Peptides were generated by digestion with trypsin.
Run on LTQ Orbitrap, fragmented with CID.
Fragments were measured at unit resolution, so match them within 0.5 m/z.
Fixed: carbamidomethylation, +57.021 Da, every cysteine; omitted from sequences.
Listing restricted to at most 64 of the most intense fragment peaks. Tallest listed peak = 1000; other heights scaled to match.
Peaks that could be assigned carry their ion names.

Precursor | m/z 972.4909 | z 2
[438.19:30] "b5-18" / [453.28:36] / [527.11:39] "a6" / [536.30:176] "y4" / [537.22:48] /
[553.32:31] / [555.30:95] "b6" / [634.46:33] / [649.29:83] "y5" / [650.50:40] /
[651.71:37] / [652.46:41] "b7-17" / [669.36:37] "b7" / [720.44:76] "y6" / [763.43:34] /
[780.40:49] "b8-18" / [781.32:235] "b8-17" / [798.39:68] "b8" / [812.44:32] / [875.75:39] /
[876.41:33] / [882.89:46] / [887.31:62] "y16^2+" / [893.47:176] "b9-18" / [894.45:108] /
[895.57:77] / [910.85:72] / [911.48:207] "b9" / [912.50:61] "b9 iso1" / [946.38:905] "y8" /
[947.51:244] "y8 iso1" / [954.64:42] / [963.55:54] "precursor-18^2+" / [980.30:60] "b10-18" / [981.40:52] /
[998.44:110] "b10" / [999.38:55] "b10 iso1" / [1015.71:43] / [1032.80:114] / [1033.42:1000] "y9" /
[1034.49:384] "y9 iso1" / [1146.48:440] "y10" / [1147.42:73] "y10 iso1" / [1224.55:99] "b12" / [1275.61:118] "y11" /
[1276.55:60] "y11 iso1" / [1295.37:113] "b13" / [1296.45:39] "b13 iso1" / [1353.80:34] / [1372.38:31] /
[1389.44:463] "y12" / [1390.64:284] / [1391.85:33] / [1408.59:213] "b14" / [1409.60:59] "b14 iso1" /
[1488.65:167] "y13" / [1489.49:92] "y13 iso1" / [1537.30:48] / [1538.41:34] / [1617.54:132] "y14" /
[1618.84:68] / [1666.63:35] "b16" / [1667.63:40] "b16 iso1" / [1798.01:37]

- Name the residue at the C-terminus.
  Lysine, i.e. K.

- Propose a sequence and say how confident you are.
  GIGVEVNELSPEAIEEMK 99%

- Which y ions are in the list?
  y4, y5, y6, y8, y9, y10, y11, y12, y13, y14 and y16.